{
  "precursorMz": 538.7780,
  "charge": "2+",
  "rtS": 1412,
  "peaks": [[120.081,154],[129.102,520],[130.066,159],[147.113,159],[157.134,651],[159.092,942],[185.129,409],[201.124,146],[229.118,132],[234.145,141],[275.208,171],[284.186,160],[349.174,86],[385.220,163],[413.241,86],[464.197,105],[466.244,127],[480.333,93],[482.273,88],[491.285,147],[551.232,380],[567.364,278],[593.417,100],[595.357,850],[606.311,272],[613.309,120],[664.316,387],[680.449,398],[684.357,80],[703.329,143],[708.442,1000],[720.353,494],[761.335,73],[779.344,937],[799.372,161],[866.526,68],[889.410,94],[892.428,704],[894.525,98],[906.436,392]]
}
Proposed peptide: ALIDISDDSK
ID confidence: 0.99
Chemical formula: C45H77N11O19; Calculated monoisotopic mass: 1075.5397 Da; Explained intensity: 40%; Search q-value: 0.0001
Identified fragments: 129.102: y1-18; 147.113: y1; 157.134: a2; 185.129: b2; 234.145: y2; 349.174: y3; 413.241: b4; 464.197: y4; 551.232: y5; 664.316: y6; 761.335: y7-18; 779.344: y7; 892.428: y8
Likely interfering peptide: DLRPIIWNDSEKK, 3+, precursor 538.63. Ions: 229.118: b2; 275.208: y2; 385.220: b3; 482.273: b4; 491.285: y4; 595.357: b5; 606.311: y5; 708.442: b6; 720.353: y6; 894.525: b7; 906.436: y7

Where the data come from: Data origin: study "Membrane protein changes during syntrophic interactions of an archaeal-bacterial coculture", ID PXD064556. The study covers Nitratidesulfovibrio vulgaris str. Hildenborough and Methanococcus maripaludis S2. Sample conditions: treatment: monoculture; material: whole cells; medium: CCMA medium, anaerobic, 37 °C; time: stationary phase. Digestion enzyme: trypsin. Acquired on Orbitrap Exploris 480 with HCD.